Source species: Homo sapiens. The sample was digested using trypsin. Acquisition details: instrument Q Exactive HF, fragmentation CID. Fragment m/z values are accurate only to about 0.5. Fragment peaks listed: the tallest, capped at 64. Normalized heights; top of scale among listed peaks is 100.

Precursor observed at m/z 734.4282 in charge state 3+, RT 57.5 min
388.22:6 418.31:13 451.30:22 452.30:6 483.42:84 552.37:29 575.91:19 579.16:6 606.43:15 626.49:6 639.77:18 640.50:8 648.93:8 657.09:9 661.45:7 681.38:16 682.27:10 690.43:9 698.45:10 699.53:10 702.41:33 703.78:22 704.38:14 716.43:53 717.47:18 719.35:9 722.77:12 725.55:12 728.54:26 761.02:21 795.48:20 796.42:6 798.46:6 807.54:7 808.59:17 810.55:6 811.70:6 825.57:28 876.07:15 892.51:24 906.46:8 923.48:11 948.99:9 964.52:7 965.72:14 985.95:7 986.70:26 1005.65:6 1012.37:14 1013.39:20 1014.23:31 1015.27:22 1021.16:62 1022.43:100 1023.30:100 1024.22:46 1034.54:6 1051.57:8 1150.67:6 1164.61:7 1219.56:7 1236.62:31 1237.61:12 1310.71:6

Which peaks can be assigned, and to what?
{"451.30": "y1+", "552.37": "y2+", "681.38": "y3+", "795.48": "y4+", "923.48": "y5+", "1051.57": "y6+", "1236.62": "y8+", "892.51": "y10++", "418.31": "b1+", "965.72": "b3+", "483.42": "b3++", "1150.67": "b5+", "575.91": "b5++", "639.77": "b6++", "703.78": "b7++", "761.02": "b8++", "825.57": "b9++", "876.07": "b10++", "906.46": "y5-NH3+", "1034.54": "y6-NH3+", "1219.56": "y8-NH3+", "1005.65": "b4-NH3+", "728.54": "p-H2O+++", "452.30": "y1+ isotope", "796.42": "y4+ isotope", "1237.61": "y8+ isotope"}

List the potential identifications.
[+304.2071]-LK[+304.2071]DGQQQNETK[+304.2071] (confidence 0.99)

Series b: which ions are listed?
b1, b3, b5, b6, b7, b8, b9 and b10.

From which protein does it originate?
MAP7 domain-containing protein 3 (MAP7D3, Q8IWC1), residues 652 to 662.